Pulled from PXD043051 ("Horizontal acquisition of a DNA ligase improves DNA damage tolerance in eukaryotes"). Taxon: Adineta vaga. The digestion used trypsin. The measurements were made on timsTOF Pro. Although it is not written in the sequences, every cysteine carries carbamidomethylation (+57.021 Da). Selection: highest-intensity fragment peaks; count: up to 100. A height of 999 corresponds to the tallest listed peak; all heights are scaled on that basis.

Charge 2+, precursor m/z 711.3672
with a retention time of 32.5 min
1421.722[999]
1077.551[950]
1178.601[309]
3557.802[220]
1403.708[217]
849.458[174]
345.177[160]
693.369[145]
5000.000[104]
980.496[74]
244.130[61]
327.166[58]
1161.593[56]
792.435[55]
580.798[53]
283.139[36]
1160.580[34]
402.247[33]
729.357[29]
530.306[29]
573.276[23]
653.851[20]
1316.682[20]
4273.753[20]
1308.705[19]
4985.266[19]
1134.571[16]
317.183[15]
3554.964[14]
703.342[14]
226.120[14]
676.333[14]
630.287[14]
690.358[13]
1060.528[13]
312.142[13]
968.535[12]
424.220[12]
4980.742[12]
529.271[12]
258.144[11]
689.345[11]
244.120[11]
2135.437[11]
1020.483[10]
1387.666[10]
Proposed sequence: DKTPMGVYQGGIR
Assignment confidence: 0.99
Molecular formula: C61H100N18O19S | Monoisotopic mass: 1420.7133 Da | Share of listed intensity explained: 79% | Bonds covered: 9 of 12 | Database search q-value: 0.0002 | Neutral mass: 1420.720 Da
Explained peaks: {"226.120": "b2-H2O", "244.130": "b2", "317.183": "a3", "327.166": "b3-H2O", "345.177": "b3", "402.247": "y4", "424.220": "b4-H2O", "530.306": "y5", "573.276": "b5", "580.798": "y11-H2O 2+", "630.287": "b6", "653.851": "y12 2+", "693.369": "y6", "729.357": "b7", "792.435": "y7", "849.458": "y8", "980.496": "y9", "1020.483": "b9", "1060.528": "y10-NH3", "1077.551": "y10", "1160.580": "y11-H2O", "1178.601": "y11", "1421.722": "prec"}